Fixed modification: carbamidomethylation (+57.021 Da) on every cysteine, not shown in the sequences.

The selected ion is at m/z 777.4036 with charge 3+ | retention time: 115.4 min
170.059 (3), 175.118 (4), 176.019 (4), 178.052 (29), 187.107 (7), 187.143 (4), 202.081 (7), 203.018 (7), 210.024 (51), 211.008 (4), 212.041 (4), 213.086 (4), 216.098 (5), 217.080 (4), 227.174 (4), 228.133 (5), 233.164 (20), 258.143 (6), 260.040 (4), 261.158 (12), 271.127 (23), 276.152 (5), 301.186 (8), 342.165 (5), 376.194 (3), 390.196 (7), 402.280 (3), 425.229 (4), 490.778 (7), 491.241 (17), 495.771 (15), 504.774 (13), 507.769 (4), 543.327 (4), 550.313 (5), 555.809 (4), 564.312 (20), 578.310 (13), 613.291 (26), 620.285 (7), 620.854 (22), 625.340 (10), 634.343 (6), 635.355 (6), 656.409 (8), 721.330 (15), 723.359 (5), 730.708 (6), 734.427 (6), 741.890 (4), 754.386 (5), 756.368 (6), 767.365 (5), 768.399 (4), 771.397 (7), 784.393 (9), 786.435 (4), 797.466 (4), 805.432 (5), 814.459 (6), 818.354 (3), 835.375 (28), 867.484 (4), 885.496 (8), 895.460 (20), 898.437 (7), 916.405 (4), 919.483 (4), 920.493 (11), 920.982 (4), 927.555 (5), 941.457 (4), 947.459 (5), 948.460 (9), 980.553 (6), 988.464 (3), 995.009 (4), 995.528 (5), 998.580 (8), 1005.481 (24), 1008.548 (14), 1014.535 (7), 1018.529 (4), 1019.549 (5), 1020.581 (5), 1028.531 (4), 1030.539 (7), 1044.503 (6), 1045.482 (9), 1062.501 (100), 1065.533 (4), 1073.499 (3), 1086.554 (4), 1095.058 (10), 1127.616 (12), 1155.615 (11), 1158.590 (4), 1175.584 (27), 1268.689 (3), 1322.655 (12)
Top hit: [+42.0106]-VEADRPGKLFIGGLNTETNEK
Chance of being right: 0.99
Molecular formula: C101H164N28O35; Precursor mass error: -1.0 ppm; Backbone bonds with an ion: 17 of 20; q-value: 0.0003; Observed mass: 2329.189 Da
Fragment assignments:
mz,ion
1062.501,y10
835.375,y7
1175.584,y11
613.291,b5
1005.481,y9
271.127,b2
895.460,b8
233.164,int LF-CO
491.241,y4
495.771,b9-H2O^2
721.330,y6
1008.548,b9
578.310,b10^2
504.774,b9^2
1322.655,y12
1127.616,a10
261.158,int LF
1155.615,b10
1095.058,y20^2
948.460,y8
1045.482,y10-NH3
656.409,int PGKLFI
620.285,y5
771.397,precursor-H2O^3
390.196,y3
1030.539,y19^2
980.553,a9
258.143,y2-H2O
342.165,b3
216.098,int NT
276.152,y2
228.133,int LN
805.432,b15^2
767.365,b7
543.327,int PGKLF
1086.554,y20-NH3^2
1268.689,b11
818.354,y7-NH3

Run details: Species listed for the study: Homo sapiens and Mus musculus. Proteins were digested with trypsin. Data were collected on Q Exactive.